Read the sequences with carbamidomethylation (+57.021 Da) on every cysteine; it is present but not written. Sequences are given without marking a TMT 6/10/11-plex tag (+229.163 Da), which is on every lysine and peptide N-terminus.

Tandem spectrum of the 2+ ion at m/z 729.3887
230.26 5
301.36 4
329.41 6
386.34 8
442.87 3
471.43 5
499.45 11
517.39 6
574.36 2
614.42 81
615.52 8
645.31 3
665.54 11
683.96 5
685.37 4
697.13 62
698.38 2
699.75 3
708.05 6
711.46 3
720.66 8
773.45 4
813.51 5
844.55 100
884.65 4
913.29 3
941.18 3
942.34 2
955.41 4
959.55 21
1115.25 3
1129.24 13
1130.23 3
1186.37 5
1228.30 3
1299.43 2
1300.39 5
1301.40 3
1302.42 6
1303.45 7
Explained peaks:
y5 574.36
y6 +A 645.31
y7 +Q 773.45
y8 +A 844.55
y9 +N[+0.9840] 959.55
b1 +V 329.41
b2 +G 386.34
b3 +L 499.45
b4 +N[+0.9840] 614.42
b5 +A 685.37
b6 +Q 813.51
b7 +A 884.65
a1 301.36
a3 471.43
precursor-H2O++ 720.66
b4 iso1 615.52
Best match: VGLN[+0.9840]AQAACAPR, very strong, 99%
Mods: deamidation on N4
Monoisotopic mass: 1456.7659 Da
Precursor mass error: -2.1 ppm
Share of listed intensity explained: 62%
Source protein: Nestin (NES, P48681)
Protein positions: 149-160
Precursor neutral mass: 1456.763 Da
Stretches of unproven order: A8-R12

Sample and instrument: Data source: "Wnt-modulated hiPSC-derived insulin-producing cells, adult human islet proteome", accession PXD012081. Sample origin: Homo sapiens. Sample conditions: run type: fraction series; material: hiPSC-derived pancreatic endocrine cells and adult pancreatic islets (mixed in TMT pool); extract: basic pH reversed-phase peptide fraction. The proteins underwent trypsin digestion. Instrument: Orbitrap Fusion, CID. Fragments were measured at unit resolution, so match them within 0.5 m/z.